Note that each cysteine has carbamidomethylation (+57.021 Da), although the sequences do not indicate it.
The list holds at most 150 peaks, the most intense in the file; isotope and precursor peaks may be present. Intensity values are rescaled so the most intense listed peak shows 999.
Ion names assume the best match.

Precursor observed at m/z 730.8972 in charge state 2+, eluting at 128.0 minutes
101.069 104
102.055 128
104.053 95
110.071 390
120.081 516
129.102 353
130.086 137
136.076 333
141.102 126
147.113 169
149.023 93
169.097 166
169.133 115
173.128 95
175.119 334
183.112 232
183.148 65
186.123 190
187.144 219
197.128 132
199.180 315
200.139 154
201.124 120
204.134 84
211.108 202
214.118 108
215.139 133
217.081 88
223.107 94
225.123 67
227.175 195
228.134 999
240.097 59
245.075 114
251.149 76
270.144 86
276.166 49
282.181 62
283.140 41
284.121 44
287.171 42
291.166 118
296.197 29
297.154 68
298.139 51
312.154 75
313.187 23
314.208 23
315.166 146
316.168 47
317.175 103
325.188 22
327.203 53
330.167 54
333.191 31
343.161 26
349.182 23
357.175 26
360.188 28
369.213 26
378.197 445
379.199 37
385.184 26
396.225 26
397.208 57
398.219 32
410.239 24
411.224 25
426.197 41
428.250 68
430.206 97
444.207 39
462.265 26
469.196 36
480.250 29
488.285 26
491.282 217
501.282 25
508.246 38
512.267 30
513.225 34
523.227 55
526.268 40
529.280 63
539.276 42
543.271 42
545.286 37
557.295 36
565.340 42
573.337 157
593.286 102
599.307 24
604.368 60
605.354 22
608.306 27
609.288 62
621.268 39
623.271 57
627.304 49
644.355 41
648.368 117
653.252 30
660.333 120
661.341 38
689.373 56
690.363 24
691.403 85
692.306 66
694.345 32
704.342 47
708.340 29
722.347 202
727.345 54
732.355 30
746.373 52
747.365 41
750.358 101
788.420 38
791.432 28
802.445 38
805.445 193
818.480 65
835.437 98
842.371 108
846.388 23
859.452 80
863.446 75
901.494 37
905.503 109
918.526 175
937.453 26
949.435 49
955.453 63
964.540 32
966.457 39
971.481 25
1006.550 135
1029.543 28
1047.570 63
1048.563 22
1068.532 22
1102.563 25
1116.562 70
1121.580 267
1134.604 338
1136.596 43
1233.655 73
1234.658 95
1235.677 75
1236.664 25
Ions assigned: 147.113 (y1 +K), 204.134 (y2 +G), 291.166 (y3 +S), 378.197 (y4 +S), 491.282 (y5 +I), 604.368 (y6 +L), 691.403 (y7 +S), 805.445 (y8 +N), 918.526 (y9 +I), 1047.570 (y10 +E), 1134.604 (y11 +S), 1233.655 (y12 +V), 228.134 (b2 +LN), 327.203 (b3 +V), 543.271 (b5 +SE), 129.102 (y1-H2O), 130.086 (y1-NH3), 186.123 (y2-H2O), 360.188 (y4-H2O), 788.420 (y8-NH3), 901.494 (y9-NH3), 211.108 (b2-NH3), 396.225 (b4-H2O), 397.208 (b4-NH3), 200.139 (a2), 296.197 (SLI-H2O internal), 297.154 (INS-H2O internal), 312.154 (SEI-H2O internal), 314.208 (SLI internal), 315.166 (INS internal), 330.167 (SEI internal), 357.175 (EIN internal), 428.250 (INSL internal), 444.207 (SEIN internal), 102.055 (imm. E), 316.168 (INS internal iso1), 379.199 (y4 iso1), 1234.658 (y12 iso1)
Call: LNVSEINSLISSGK, probability 0.90
Modifications: none; Molecular formula: C62H109N17O23; Theoretical neutral mass: 1459.7882 Da; Mass error: -5.7 ppm; Cleavages seen: 12 of 13; From protein: Actin-related protein 2/3 complex subunit 5 (G4V6Z7); Location: 36-49; Species: Schistosoma mansoni; Observed mass: 1459.780 Da; Order taken from the database: L1-N2

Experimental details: Organism: Schistosoma mansoni. Sample conditions: material: male posterior third (back end); time: adult, 45 days after mouse infection; sex: male. The protease here was trypsin.